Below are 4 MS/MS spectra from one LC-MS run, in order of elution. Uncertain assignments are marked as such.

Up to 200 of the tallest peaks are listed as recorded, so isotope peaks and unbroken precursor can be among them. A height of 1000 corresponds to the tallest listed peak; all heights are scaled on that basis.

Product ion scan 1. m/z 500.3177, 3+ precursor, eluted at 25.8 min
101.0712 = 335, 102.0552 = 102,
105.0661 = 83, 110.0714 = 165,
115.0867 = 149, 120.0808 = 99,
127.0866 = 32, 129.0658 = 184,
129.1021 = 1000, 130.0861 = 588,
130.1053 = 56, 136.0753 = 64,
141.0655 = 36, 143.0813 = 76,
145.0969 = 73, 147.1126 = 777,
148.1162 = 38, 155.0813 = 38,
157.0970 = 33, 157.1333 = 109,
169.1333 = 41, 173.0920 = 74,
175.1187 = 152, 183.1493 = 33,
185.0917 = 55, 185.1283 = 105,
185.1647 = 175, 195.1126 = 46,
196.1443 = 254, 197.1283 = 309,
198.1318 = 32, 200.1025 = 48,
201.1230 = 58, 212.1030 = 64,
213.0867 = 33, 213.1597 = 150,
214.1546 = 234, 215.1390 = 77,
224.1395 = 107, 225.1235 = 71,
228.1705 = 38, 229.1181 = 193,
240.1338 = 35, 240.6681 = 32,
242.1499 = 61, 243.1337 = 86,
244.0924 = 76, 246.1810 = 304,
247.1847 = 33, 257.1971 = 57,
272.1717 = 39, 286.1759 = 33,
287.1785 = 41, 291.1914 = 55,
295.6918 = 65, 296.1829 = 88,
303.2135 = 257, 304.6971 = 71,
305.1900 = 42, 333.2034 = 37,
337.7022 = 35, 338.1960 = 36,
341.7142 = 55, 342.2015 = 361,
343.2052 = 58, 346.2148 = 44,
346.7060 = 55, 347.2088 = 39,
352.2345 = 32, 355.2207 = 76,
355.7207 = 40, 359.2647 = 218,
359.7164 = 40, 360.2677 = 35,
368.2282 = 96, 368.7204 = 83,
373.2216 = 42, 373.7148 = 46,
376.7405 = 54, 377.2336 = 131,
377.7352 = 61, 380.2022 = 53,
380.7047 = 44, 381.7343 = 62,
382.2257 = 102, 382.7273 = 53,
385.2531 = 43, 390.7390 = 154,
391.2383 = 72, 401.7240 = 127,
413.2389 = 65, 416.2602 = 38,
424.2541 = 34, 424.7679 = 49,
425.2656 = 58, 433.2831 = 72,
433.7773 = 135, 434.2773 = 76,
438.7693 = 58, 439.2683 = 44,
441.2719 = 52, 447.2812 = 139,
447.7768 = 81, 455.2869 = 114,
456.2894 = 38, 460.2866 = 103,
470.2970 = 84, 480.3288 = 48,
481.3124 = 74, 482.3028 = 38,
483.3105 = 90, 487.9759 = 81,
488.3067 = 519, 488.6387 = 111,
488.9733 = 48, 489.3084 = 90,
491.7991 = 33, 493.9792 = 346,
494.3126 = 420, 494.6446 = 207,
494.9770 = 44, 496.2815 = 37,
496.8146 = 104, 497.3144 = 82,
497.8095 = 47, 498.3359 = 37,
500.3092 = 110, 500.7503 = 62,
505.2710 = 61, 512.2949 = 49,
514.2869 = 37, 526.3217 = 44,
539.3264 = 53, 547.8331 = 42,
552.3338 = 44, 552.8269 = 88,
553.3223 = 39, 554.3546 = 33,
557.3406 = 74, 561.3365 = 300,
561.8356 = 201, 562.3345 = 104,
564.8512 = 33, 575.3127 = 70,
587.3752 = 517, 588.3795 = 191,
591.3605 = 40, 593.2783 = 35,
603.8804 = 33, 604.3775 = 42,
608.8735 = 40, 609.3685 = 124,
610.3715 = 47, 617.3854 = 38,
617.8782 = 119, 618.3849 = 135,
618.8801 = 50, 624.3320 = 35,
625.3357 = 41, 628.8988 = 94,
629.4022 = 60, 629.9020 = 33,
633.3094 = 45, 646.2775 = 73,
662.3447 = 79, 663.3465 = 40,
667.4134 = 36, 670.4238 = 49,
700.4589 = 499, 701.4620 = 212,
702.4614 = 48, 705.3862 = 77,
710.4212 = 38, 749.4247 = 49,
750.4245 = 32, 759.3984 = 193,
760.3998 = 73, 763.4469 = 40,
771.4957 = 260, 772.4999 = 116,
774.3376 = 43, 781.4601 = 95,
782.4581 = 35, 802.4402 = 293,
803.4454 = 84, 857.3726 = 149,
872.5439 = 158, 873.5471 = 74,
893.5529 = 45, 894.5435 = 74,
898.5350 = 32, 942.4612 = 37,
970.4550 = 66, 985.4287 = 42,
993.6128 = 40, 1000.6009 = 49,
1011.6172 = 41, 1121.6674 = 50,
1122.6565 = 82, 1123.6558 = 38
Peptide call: not identified

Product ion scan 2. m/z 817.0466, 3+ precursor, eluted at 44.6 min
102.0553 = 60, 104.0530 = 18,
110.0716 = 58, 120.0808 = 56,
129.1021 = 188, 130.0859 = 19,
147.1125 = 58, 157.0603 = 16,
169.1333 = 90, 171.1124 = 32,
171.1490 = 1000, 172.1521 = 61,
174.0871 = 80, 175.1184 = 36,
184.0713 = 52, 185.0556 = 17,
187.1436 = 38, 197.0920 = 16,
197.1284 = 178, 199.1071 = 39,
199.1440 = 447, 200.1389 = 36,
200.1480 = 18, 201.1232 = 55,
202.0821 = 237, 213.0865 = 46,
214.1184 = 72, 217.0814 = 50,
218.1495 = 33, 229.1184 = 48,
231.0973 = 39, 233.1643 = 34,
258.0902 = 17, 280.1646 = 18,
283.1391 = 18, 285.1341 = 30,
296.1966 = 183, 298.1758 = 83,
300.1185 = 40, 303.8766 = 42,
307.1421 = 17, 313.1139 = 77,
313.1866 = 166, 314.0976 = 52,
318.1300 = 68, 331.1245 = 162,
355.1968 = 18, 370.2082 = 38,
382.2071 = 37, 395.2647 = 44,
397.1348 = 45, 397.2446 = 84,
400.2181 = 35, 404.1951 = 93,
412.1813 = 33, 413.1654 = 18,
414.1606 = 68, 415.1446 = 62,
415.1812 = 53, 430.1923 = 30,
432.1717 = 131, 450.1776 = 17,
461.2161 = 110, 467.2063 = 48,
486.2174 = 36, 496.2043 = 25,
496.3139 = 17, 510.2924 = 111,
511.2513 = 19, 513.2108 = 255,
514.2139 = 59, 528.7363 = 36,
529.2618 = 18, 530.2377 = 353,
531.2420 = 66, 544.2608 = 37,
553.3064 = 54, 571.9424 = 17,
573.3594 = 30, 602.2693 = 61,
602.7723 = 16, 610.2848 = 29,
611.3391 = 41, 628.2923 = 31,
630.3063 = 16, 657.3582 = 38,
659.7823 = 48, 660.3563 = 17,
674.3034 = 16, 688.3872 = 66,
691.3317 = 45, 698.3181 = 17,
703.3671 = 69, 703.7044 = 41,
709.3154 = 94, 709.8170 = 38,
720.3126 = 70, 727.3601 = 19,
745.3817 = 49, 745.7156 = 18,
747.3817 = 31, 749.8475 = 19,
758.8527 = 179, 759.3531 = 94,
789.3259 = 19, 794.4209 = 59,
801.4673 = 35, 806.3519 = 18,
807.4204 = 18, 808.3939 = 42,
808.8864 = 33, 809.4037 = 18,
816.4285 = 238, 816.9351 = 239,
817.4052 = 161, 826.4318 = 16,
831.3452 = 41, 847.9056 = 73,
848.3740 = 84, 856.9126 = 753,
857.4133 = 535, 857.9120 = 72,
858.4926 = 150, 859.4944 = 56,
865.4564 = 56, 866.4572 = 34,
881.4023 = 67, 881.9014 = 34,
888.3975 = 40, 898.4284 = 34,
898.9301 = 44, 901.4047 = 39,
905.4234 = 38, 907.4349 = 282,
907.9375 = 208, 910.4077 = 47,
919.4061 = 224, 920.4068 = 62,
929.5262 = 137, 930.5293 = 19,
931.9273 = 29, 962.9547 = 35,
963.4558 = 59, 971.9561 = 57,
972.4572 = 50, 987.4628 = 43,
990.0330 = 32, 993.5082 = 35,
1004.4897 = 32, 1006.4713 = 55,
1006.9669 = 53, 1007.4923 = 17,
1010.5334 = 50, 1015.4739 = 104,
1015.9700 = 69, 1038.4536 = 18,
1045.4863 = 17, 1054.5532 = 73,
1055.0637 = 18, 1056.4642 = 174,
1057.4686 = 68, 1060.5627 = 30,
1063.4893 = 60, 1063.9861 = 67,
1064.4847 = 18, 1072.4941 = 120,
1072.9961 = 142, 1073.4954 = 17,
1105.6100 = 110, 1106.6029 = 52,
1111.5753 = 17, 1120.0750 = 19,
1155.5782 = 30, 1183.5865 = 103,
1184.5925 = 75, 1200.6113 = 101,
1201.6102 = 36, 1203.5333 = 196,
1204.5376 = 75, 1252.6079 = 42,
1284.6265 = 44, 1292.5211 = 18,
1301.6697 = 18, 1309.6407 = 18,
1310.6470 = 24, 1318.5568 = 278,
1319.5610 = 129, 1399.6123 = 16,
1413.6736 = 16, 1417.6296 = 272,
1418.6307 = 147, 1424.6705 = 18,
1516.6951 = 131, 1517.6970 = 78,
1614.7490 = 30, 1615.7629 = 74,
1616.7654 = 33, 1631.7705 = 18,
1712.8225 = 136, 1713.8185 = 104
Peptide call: no confident match

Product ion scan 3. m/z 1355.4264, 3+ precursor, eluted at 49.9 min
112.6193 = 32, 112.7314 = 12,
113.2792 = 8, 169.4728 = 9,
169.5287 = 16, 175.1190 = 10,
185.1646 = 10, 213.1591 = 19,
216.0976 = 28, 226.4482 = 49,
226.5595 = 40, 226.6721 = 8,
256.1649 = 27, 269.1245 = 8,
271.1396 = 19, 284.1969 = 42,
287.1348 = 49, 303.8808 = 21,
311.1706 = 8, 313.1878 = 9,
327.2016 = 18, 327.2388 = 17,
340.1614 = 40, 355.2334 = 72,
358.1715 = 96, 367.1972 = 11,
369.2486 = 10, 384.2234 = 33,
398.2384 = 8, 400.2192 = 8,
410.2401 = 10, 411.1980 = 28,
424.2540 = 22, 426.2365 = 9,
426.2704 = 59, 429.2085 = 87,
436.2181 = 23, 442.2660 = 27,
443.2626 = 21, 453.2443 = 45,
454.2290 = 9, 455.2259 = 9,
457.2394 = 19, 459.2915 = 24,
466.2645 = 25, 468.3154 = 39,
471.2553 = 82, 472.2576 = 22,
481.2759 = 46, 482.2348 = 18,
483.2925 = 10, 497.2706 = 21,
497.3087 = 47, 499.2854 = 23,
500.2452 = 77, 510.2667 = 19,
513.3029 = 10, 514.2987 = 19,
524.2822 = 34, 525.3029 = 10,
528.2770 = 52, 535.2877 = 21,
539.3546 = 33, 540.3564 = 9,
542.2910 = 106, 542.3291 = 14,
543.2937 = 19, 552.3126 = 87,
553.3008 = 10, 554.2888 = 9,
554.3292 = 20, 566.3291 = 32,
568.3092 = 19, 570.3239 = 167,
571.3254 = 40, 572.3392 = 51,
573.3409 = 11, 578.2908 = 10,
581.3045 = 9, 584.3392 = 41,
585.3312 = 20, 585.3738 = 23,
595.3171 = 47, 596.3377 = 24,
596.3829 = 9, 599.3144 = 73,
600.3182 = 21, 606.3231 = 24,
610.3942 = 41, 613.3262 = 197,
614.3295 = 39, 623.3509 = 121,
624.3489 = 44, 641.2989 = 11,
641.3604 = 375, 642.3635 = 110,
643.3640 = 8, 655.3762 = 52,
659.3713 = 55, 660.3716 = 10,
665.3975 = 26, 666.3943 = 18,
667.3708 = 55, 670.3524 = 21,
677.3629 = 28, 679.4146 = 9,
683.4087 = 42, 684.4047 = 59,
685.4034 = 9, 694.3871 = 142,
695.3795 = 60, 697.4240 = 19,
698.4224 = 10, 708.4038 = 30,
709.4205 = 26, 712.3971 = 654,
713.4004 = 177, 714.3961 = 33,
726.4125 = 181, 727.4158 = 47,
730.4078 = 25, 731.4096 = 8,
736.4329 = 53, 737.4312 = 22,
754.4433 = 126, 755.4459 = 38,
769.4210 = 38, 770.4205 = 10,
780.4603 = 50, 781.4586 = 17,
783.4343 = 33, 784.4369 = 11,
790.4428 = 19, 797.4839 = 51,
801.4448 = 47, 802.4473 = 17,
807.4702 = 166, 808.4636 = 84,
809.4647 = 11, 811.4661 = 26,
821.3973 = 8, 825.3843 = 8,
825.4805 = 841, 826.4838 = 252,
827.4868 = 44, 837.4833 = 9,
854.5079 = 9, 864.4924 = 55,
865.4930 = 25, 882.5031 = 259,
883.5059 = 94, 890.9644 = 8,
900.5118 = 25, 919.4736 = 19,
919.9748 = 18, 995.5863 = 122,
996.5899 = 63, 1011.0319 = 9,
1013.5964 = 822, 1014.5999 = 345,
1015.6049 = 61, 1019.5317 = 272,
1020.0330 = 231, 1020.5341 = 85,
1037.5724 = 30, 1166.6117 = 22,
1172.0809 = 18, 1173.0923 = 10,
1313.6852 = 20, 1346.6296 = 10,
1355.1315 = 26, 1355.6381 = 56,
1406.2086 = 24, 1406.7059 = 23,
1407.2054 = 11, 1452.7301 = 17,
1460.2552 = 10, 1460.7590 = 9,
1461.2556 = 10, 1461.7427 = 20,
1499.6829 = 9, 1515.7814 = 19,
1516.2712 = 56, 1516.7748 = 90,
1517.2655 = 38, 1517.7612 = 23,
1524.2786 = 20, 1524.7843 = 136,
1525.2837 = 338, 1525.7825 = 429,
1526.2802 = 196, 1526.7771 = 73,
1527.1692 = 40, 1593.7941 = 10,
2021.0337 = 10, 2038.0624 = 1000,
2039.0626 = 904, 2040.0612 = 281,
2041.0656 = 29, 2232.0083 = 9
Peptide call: none found

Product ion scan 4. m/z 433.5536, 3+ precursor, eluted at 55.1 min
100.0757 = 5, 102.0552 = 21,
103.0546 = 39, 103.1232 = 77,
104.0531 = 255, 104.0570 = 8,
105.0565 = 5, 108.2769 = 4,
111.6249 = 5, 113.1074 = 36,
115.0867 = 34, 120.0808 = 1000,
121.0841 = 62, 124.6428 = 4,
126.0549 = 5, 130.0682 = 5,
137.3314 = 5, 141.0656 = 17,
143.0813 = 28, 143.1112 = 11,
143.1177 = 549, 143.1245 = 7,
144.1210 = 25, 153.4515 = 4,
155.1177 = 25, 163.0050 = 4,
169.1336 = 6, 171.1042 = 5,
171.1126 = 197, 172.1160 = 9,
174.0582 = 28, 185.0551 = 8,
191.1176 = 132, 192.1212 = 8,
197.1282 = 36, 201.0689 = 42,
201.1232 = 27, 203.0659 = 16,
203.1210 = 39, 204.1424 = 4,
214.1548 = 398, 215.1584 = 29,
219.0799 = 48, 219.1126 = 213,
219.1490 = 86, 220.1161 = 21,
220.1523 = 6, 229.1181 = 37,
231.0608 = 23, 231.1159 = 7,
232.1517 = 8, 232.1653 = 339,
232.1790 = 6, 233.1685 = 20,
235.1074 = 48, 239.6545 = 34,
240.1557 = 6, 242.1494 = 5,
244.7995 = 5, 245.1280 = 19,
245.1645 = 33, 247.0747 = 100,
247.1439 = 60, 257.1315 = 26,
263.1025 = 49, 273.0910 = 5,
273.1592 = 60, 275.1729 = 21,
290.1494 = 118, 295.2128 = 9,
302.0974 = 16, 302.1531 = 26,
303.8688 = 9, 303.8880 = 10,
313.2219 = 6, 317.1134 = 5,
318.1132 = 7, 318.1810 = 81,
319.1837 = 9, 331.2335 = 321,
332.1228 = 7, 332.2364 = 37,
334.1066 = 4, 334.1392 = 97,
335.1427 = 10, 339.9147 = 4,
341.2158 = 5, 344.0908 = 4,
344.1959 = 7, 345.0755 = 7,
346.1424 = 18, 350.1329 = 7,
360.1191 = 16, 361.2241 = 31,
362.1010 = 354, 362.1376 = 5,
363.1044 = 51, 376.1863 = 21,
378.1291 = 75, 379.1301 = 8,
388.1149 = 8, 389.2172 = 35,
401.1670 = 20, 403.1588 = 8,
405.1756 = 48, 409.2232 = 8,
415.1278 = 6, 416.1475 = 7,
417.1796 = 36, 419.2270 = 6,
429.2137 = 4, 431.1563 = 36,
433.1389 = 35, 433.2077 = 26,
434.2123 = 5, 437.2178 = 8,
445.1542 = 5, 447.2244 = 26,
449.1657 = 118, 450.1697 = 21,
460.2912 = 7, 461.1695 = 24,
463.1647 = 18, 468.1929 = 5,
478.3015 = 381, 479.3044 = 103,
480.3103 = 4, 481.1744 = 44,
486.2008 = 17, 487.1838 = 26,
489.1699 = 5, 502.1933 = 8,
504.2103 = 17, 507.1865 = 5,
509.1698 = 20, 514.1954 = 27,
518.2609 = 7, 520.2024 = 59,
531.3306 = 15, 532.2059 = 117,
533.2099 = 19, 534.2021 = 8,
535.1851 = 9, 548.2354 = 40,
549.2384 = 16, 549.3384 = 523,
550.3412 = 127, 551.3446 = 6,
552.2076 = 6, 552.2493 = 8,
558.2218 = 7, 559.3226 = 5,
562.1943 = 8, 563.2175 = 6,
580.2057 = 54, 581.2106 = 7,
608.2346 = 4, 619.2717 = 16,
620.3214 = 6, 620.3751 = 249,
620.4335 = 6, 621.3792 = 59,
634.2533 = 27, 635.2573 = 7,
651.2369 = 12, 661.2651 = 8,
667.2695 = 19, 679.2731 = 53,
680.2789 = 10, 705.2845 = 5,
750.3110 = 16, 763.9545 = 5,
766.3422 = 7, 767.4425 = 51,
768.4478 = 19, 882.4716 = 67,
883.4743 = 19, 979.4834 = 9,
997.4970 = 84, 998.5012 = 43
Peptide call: no reliable match

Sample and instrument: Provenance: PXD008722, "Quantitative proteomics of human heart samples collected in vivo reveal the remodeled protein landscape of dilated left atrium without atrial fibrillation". The analysed material came from Homo sapiens. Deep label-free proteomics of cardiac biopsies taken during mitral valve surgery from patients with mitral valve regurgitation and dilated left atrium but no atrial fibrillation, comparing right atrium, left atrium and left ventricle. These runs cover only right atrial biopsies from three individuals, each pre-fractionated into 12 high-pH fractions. Experimental condition: material: right atrium biopsy; clinical group: mitral valve regurgitation; fraction: 2. Protein digestion was performed with trypsin. These are HCD spectra acquired on Q Exactive.